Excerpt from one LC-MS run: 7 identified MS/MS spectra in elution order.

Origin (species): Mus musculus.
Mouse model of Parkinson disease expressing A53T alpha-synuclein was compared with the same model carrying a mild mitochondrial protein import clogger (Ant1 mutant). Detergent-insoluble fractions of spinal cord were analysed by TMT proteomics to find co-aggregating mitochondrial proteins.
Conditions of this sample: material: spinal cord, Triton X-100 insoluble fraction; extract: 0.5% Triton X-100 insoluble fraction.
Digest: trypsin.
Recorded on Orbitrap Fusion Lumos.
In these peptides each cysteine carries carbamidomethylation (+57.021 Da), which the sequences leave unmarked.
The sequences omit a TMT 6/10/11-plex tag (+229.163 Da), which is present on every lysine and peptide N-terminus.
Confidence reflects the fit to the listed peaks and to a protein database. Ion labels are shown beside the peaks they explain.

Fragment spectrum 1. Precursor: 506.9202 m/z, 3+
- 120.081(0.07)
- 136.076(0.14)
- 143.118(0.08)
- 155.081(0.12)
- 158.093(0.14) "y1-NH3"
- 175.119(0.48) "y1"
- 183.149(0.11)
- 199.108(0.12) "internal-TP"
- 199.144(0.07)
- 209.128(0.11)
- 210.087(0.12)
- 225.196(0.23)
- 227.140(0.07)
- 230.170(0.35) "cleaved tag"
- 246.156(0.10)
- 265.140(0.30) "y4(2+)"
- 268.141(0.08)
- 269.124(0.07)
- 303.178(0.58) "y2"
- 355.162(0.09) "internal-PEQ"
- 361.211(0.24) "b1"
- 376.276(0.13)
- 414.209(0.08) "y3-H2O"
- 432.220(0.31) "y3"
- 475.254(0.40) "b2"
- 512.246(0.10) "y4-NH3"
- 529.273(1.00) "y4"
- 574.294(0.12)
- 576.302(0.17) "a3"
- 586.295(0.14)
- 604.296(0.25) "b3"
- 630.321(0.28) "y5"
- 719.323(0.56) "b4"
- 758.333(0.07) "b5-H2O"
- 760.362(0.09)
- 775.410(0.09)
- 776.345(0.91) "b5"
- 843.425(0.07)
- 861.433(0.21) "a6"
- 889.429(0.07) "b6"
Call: MNEDGLTPEQR
Conf.: 0.99
Mods: only the fixed ones
From protein: Visinin-like protein 1 (Vsnl1, P62761)
Position in protein: 140-150

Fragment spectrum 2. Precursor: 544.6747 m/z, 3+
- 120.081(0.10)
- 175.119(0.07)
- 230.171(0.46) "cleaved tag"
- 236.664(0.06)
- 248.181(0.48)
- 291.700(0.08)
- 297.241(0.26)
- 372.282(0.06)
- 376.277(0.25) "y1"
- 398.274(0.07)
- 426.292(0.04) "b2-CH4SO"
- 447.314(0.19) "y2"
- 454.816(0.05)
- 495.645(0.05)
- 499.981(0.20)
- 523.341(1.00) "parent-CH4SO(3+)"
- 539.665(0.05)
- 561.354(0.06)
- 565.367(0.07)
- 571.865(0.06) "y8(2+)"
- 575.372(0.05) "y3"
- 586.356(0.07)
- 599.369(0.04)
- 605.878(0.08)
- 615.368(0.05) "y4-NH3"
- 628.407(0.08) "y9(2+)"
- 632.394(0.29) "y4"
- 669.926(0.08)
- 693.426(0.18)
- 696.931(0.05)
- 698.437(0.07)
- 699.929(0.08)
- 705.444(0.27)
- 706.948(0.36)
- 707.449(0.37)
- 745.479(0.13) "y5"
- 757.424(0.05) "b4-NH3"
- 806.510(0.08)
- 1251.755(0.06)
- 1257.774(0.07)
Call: M[Oxidation]LRQILGQAK
Conf.: 0.99
Mods: oxidation on M1
From protein: Cytochrome c oxidase subunit NDUFA4 (Ndufa4, Q62425)
Position in protein: 1-10

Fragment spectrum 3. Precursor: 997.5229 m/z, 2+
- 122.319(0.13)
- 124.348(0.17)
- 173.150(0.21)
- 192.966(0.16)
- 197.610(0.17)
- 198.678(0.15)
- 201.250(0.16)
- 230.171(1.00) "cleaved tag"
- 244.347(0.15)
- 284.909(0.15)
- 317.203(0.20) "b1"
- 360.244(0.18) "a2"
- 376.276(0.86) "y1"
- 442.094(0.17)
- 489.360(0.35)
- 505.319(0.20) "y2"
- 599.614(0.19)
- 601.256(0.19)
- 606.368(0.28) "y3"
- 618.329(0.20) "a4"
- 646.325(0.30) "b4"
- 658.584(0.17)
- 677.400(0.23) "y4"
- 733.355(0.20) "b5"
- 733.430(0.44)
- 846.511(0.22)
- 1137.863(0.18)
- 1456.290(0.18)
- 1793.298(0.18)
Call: SAEESPSGTLEATEK
Conf.: 0.99
Mods: only the fixed ones

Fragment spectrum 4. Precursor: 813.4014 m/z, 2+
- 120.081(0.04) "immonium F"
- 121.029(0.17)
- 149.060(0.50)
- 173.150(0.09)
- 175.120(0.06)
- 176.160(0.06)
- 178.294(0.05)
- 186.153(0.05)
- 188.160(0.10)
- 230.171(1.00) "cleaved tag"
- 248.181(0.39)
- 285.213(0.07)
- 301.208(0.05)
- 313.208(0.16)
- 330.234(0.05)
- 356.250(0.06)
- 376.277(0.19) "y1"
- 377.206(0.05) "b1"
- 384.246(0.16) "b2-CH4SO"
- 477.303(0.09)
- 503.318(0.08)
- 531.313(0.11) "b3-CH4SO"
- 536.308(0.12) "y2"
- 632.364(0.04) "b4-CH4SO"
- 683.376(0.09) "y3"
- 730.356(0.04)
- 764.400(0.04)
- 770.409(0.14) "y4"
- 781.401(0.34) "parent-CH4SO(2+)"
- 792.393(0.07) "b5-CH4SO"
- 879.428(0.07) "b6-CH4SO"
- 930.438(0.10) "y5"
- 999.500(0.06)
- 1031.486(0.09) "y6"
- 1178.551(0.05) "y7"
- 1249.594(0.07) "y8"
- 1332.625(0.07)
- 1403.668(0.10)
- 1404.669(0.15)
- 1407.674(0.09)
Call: M[Oxidation]AFTCSFCK
Conf.: 0.99
Mods: oxidation on M1

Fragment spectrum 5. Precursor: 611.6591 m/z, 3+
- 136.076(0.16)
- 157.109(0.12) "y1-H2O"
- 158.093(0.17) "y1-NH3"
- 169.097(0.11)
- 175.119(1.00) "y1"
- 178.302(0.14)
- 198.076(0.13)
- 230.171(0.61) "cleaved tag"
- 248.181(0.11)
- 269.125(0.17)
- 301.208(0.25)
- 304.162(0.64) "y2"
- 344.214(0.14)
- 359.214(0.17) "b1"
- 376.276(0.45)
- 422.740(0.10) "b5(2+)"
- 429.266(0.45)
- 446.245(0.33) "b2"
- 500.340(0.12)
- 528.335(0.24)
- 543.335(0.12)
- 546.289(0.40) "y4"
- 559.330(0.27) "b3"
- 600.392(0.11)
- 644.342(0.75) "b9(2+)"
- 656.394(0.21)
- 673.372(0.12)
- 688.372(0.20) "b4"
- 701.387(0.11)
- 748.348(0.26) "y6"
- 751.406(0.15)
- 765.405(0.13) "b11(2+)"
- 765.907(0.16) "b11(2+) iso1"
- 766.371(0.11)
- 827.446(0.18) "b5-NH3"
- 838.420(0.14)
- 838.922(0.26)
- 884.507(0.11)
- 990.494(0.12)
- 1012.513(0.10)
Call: ESLERQLSDIEER
Conf.: 0.99
Mods: only the fixed ones
From protein: Neurofilament medium polypeptide (Nefm, P08553)
Position in protein: 337-349

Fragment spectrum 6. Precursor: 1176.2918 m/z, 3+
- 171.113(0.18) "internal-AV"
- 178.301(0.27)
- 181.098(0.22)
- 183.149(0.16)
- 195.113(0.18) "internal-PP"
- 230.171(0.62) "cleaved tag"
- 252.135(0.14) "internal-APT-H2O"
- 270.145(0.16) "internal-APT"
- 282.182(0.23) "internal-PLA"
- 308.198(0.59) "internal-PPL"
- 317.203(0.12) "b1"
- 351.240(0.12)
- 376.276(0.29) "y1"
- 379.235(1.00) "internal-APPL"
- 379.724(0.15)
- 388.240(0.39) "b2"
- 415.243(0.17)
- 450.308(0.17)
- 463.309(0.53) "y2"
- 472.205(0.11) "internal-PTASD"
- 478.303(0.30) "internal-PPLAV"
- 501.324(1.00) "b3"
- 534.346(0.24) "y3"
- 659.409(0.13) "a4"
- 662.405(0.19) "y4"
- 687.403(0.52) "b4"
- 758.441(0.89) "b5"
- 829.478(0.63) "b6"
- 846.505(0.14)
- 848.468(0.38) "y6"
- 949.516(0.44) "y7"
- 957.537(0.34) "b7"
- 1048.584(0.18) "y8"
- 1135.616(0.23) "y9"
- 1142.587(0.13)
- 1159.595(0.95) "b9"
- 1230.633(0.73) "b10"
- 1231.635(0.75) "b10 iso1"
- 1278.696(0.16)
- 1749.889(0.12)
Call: SALWAAQSDAPPLAVAPTASDAASVTGEQASK
Conf.: 0.99
Mods: only the fixed ones
From protein: Ankyrin-2 (Ank2, Q8C8R3)
Position in protein: 2958-2989

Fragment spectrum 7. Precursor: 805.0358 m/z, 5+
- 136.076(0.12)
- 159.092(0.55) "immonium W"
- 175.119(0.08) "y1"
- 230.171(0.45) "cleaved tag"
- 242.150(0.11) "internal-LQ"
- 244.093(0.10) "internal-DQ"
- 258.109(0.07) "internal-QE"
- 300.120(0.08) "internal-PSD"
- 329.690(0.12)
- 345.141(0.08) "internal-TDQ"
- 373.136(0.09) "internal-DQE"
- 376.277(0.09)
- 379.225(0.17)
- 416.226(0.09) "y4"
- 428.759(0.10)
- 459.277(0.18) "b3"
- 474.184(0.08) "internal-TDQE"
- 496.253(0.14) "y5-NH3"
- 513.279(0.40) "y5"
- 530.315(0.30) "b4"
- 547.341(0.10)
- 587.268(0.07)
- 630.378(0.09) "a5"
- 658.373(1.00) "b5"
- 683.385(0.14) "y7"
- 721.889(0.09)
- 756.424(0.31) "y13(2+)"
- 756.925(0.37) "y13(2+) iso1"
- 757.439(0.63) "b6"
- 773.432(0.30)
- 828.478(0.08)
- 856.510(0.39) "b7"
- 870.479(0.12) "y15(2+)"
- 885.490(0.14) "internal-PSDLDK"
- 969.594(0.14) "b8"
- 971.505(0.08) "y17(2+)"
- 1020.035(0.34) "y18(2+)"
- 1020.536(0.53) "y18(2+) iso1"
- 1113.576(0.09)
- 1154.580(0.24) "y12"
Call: TAGAQVVLTDQELQLWPSDLDKPSASEGLPPGSR
Conf.: 0.90
Mods: only the fixed ones
From protein: 2',3'-cyclic-nucleotide 3'-phosphodiesterase (Cnp, P16330)
Position in protein: 294-327